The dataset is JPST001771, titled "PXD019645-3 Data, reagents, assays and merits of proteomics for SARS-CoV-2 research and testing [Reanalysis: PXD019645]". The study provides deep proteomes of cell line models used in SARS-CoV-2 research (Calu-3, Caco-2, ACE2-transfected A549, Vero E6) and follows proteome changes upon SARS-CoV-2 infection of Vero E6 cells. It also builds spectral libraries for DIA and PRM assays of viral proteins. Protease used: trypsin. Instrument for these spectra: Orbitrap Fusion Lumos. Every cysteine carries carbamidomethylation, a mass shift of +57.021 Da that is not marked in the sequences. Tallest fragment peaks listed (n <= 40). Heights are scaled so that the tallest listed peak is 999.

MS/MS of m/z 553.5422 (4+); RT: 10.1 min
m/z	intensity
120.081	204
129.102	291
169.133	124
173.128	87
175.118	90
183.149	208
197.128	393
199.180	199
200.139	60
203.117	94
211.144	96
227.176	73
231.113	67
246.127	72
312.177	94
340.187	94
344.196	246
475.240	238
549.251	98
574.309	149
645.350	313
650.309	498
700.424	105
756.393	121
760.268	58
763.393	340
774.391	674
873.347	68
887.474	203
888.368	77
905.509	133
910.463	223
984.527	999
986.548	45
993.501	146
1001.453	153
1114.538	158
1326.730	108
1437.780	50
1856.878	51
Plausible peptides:
1. LLKPMCQENLPIEAVYHR (prob. 99%)
Modifications: only the fixed ones; Formula: C98H159N27O27S2; Calculated monoisotopic mass: 2210.1340 Da; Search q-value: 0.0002; Observed mass: 2210.140 Da
Annotation: y1 (175.118), y2 (312.177), y3 (475.240), y4 (574.309), y5 (645.350), y6 (774.391), y7 (887.474), y8 (984.527), y15 (1856.878), b2 (227.176), b9 (1114.538), b3-H2O²⁺ (169.133), a2 (199.180), internal LP-CO (183.149), internal LP (211.144), internal PIE (340.187)